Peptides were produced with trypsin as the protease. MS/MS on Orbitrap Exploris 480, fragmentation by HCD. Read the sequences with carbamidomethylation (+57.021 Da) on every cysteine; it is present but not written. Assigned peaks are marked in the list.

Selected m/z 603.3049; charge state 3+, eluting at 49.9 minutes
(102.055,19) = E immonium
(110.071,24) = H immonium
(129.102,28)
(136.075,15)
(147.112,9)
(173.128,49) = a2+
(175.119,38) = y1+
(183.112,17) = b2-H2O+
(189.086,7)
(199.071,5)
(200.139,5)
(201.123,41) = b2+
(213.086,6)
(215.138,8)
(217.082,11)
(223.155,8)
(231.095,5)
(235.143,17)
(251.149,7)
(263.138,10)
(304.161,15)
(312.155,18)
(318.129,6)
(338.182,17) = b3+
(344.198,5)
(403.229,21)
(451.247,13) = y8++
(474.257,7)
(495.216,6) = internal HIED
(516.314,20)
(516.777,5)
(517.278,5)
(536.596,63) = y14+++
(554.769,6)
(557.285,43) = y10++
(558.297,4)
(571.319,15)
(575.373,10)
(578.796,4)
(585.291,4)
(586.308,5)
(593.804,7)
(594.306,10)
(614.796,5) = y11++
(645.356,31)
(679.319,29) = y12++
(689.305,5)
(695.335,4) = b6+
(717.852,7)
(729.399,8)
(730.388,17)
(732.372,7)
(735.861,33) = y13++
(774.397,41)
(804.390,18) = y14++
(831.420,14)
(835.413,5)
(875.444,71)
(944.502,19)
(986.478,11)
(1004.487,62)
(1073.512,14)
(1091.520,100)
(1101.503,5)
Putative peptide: TVHIEDPDEAAREAVR - 90%
Mods: none | Mass error: +3.8 ppm | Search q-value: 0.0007 | Observed mass: 1806.893 Da | Residues whose order the peaks leave open: T1-V2, P7-D8, E9-V15
Probable co-eluting peptide: ISETEELVER (2+), giving y2+ 304.161, y3+ 403.229, y4+ 516.314, y5+ 645.356, y6+ 774.397, y7+ 875.444, y8+ 1004.487, y9+ 1091.520